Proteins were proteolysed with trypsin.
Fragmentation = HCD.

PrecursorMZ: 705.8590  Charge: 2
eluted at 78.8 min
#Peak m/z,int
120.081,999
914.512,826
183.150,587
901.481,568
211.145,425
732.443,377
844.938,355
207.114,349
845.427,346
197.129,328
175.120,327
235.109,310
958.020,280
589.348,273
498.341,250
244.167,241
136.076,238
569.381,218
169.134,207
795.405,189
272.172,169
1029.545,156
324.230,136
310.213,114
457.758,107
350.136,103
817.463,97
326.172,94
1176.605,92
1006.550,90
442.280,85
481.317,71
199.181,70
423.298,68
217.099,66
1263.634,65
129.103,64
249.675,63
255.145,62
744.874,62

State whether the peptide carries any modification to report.
Modifications to report: none.

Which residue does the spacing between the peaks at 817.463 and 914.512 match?
Peak-to-peak difference 97.049; matches proline (P), residue mass 97.053.

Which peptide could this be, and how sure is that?
FSFDPLDFGIPR
Reliability: 99%
Alternatives: none in contention

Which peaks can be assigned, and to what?
F immonium 120.081, y_1 175.120, PL-CO internal 183.150, a_2 207.114, PL internal 211.145, b_2-H2O 217.099, b_2 235.109, y_2-NH3 255.145, y_2 272.172, DPL internal 326.172, SFD internal 350.136, y_4 442.280, y_8 2+ 457.758, y_5 589.348, y_7 817.463, y_8 914.512, y_9 1029.545, y_10 1176.605, y_11 1263.634

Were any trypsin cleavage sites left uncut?
Zero.

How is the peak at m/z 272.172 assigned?
The signal at m/z 272.172 is annotated y_2: the last 2 residues (PR), charge 1+.

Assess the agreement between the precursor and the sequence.
The deviation from the calculated m/z of 705.8563 is +3.9 ppm.